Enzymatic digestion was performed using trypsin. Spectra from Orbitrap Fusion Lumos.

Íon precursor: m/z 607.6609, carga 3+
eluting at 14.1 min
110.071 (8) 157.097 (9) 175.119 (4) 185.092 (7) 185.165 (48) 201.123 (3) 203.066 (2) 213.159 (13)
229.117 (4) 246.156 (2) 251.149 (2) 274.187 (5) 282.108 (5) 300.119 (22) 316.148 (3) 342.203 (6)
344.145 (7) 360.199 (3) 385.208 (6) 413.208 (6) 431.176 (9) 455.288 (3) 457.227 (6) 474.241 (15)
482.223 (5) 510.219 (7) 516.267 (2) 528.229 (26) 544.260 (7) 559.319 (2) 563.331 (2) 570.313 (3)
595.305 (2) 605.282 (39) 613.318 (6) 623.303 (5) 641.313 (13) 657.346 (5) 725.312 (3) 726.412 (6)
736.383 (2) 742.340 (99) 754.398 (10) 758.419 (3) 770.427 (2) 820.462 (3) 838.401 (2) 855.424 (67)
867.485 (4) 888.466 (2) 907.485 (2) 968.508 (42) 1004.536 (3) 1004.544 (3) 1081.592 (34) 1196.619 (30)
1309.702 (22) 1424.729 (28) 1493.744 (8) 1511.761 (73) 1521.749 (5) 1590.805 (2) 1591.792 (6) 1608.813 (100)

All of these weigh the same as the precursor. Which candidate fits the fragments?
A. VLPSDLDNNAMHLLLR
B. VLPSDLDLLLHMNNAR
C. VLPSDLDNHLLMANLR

Result: B, VLPSDLDLLLHMNNAR. Matching b and y ions: 8 for A, 15 for B and 8 for C.

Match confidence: high, 99%
Peak identities: 1608.81 = y14 | 742.34 = y6 | 1511.76 = y13 | 855.42 = y7 | 185.17 = a2 | 968.51 = y8 | 605.28 = y5 | 1081.59 = y9 | 1196.62 = y10 | 1424.73 = y12 | 528.23 = int PSDLD | 1309.70 = y11 | 300.12 = int PSD | 474.24 = y4 | 641.31 = int PSDLDL | 213.16 = b2 | 431.18 = int SDLD | 157.10 = int PS-CO | 1493.74 = y13-H2O | 110.07 = imm H | 344.15 = int DLD | 185.09 = int PS | 1591.79 = y14-NH3 | 342.20 = int LDL | 457.23 = int DLDL | 282.11 = int PSD-H2O | 175.12 = y1 | 229.12 = int DL | 725.31 = y6-NH3 | 455.29 = int LDLL | 360.20 = y3 | 201.12 = int DL-CO | 316.15 = int SDL | 203.07 = int SD | 251.15 = int LH | 838.40 = y7-NH3 | 1590.81 = y14-H2O | 246.16 = y2